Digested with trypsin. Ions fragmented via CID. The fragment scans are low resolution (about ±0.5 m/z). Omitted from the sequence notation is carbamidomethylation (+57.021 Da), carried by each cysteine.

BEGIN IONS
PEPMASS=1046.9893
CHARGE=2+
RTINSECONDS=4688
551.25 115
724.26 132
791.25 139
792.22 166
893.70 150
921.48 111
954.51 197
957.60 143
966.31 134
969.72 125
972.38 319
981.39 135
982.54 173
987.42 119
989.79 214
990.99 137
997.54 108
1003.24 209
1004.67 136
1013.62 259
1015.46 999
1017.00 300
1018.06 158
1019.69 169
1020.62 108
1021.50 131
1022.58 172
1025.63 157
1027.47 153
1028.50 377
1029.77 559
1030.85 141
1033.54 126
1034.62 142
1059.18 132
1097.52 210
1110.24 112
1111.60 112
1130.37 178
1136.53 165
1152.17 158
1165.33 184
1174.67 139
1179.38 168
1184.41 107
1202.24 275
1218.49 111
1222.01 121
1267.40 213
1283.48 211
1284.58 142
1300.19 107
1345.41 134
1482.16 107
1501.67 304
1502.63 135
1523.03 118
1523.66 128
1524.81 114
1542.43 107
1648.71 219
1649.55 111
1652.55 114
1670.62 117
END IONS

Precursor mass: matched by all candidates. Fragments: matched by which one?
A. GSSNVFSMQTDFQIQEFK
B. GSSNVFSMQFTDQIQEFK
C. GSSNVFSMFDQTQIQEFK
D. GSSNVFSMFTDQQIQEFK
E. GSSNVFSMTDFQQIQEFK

Option C: GSSNVFSMFDQTQIQEFK. Matched b and y ions by option: 8 for A, 8 for B, 12 for C, 10 for D and 8 for E.

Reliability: 0.99
Identified fragments:
y4: 551.25
y8: 1021.50
y9: 1136.53
y10 or b12-H2O: 1283.48
y12: 1501.67
y12 isotope: 1502.63
y13: 1648.71
y13 isotope: 1649.55
b15: 1670.62